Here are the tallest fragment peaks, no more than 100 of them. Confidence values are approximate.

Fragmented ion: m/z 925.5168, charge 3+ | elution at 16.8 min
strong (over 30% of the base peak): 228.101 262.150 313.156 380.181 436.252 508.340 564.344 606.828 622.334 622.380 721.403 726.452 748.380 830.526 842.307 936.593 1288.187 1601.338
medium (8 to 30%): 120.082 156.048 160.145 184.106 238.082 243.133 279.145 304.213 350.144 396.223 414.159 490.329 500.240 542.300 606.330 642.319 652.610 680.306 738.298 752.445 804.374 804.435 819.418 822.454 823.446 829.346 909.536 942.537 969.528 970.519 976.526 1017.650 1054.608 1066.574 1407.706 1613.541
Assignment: [TMTpro]-MWVTFLEGSSALNVLSLNGK[TMTpro] [fairly high, 90%]
Molecular formula: C114[13C]14H206N26[15N]4O35S; Mass error: -1.7 ppm; Intensity explained: 25%; Protein: Synaptojanin-1 (SYNJ1, O43426); Protein's organism: Homo sapiens; Precursor neutral mass: 2773.529 Da; Order taken from the database: L6-L17, G19-K20
What each peak is:
y2: 508.340
b3: 721.403
y3: 622.380
b2: 622.334
b1: 436.252
y2-H2O: 490.329
b5: 969.528
b4-H2O: 804.435
b4: 822.454
imm(F): 120.082

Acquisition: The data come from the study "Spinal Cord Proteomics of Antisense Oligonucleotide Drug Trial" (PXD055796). Sample species: Homo sapiens. Sample details: run type: fraction series; material: spinal cord tissue; extract: high-pH reversed-phase peptide fraction; fraction: 54. Proteins were digested with trypsin. Fragment spectra were generated by HCD and measured on Orbitrap Astral.